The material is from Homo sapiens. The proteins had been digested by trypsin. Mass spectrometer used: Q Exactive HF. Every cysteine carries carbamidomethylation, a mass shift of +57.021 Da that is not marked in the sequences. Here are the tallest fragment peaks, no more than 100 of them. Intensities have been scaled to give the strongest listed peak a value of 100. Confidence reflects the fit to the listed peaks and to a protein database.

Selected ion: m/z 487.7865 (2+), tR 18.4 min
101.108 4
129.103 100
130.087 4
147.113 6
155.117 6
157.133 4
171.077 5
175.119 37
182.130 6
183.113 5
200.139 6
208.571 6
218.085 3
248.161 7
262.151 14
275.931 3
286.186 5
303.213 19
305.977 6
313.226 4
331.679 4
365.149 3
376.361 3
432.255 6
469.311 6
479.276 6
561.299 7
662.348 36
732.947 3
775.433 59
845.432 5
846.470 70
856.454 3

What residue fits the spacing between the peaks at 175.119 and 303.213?
It works out to 128.094, which fits lysine (K) (residue mass 128.095).

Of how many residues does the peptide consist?
It has 8 residues.

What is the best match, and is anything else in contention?
KALTEEKR (0.99)

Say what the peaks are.
101.108 is a1, 175.119 is y1, 182.130 is b2-H2O, 183.113 is b2-NH3, 200.139 is b2, 286.186 is y2-NH3, 303.213 is y2, 313.226 is b3, 331.679 is y5 2+, 432.255 is y3, 479.276 is p-NH3 2+, 561.299 is y4, 662.348 is y5, 775.433 is y6, 846.470 is y7